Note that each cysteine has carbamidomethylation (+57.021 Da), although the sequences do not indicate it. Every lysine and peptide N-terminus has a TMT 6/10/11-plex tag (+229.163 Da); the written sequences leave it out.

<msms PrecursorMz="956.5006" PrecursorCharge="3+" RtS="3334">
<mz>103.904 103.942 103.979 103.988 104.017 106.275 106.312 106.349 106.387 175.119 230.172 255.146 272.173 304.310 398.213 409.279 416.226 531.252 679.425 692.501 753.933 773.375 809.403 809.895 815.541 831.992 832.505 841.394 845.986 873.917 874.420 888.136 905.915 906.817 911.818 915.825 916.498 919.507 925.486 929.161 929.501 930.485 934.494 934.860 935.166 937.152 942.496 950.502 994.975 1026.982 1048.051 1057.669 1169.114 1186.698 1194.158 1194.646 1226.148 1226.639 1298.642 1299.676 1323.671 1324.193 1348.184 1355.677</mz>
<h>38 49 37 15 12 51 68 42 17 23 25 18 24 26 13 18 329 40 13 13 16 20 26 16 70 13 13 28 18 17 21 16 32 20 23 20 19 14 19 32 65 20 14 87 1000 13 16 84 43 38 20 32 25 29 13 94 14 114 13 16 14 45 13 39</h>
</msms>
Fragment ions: no ion series assigned
Putative peptide: no reliable match
Observed mass: 2866.480 Da

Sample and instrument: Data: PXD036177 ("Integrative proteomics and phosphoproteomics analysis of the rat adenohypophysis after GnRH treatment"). Sample from Rattus norvegicus. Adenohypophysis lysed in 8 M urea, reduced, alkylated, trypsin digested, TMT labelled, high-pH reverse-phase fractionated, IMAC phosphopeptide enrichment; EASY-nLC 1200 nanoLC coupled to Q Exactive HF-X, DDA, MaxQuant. The digest was prepared with trypsin. Tandem mass spectra were obtained by HCD.